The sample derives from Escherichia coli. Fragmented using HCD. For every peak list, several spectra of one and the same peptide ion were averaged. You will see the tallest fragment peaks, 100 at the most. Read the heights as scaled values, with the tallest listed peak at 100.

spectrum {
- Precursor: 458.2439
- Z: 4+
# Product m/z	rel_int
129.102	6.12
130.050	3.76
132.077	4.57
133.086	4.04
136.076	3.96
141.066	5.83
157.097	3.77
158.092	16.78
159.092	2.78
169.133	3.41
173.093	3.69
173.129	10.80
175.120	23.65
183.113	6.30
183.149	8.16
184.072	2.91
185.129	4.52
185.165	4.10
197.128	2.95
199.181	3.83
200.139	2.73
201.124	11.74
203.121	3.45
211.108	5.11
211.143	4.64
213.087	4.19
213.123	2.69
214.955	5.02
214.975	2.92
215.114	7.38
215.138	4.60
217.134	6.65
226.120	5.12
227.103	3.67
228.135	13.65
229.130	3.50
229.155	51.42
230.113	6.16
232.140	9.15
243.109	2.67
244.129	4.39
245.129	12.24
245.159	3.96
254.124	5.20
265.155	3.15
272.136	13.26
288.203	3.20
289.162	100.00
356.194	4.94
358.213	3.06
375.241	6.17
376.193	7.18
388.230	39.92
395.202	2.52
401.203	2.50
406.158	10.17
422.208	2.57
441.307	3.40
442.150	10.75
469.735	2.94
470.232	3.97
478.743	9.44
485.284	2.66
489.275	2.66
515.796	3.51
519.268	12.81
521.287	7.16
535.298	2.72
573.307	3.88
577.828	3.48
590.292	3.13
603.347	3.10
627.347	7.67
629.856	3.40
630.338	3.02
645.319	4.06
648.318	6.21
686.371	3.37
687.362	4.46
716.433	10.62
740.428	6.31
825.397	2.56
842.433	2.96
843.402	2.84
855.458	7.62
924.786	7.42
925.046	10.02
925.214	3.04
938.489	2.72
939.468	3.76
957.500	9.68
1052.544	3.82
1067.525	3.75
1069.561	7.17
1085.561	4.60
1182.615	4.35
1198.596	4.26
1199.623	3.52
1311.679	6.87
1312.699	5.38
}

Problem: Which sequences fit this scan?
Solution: INQTDIDRLIEMVGGR (prob. 99%)

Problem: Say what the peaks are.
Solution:
y3	289.162
y4	388.230
y1	175.120
y1-NH3	158.092
b2	228.135
y3-NH3	272.136
y5	519.268
b8^2+	478.743
y2	232.140
y2-NH3	215.114
b9	1069.561
b11	1311.679
y6	648.318
QT internal	230.113
VG-CO internal	129.102
b11 M+1	1312.699
b2-NH3	211.108
b3	356.194
y12^2+	687.362
b8-NH3^2+	470.232
y10^2+	573.307
b9-NH3	1052.544
VG internal	157.097
b8-NH3	939.468
y9^2+	515.796
y11^2+	629.856
b8-H2O^2+	469.735
a2	200.139
NQ internal	243.109